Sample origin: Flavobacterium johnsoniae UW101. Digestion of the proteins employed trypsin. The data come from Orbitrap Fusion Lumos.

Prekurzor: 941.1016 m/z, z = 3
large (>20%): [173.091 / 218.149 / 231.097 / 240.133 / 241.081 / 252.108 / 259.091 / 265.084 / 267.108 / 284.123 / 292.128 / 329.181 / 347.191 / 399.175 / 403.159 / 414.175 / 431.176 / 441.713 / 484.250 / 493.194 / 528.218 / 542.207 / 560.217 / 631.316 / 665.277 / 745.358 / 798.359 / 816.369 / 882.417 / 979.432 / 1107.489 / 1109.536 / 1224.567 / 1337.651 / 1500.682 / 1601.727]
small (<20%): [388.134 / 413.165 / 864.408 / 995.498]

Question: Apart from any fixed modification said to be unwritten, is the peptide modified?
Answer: Yes, report dioxidation on M12.

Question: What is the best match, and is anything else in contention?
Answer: ATEEEKQYQITM[Dioxidation]LDNLHNFHEAK
Reliability: 90%

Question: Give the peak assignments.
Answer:
173.09  b2
218.15  y2
231.10  internal TE
241.08  internal EE-H2O
252.11  internal HN
259.09  internal EE
265.08  internal TM[Dioxidation]
267.11  internal HE
284.12  b3-H2O
292.13  internal QY
329.18  y3-H2O
347.19  y3
388.13  internal EEE
399.18  internal HNF
413.17  b4-H2O
414.18  internal FHE
431.18  b4
441.71  y7++
484.25  y4
493.19  internal TM[Dioxidation]LD
528.22  internal NFHE
542.21  b5-H2O
560.22  b5
631.32  y5
745.36  y6
798.36  b7-H2O
816.37  b7
864.41  y7-H2O
882.42  y7
979.43  b8
995.50  y8
1107.49  b9
1109.54  y9
1224.57  y10
1337.65  y11
1500.68  y12
1601.73  y13

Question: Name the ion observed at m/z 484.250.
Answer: The peak at m/z 484.250 comes from y4, that is, the last 4 residues (HEAK), charge 1+.